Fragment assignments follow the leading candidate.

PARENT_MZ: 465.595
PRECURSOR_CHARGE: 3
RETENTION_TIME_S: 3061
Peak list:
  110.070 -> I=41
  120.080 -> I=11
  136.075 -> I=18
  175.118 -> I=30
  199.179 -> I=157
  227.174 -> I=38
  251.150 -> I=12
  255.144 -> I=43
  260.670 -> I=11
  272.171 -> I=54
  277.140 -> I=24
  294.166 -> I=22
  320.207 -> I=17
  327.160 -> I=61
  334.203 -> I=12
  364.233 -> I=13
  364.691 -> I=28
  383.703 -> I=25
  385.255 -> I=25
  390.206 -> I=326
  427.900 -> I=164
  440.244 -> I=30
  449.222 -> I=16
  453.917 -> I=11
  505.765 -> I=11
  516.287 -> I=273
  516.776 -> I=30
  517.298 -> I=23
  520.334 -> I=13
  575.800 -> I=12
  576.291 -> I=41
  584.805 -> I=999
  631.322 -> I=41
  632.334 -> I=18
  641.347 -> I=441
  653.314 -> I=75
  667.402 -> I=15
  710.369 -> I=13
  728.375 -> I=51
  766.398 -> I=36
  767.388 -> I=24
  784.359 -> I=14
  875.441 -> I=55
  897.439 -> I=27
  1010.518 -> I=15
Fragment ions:
- y1, 175.118
- y2, 272.171
- y3, 385.255
- y5, 631.322
- y6, 728.375
- y6++, 364.691
- y7, 875.441
- y9++, 584.805
- y9+++, 390.206
- y10++, 641.347
- y10+++, 427.900
- b2, 227.174
- b3, 364.233
- b4, 520.334
- b4++, 260.670
- b5, 667.402
- b5++, 334.203
- b7++, 440.244
- b8, 1010.518
- b8++, 505.765
- y2-NH3, 255.144
- y6-H2O, 710.369
- y9-H2O++, 575.800
- y9-NH3++, 576.291
- y10-H2O++, 632.334
- a2, 199.179
- internal LH, 251.150
- internal HR, 294.166
- H immonium, 110.070
- F immonium, 120.080
Best match: ILHRFPDMLPR
ID confidence: 99%
Modifications: none
Molecular formula: C64H103N19O14S
Theoretical neutral mass: 1393.7653 Da
Share of listed intensity explained: 80%
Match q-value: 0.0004
Order not fixed by the main ion series: none

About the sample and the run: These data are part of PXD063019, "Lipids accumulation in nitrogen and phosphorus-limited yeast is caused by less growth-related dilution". Species listed for the study: Yarrowia lipolytica and Rhodotorula toruloides. The sample: strain: IFO0880; material: cells; method: label-free data-dependent acquisition, Orbitrap Fusion Lumos. Proteins were cut into peptides with trypsin. Fragmentation method: HCD.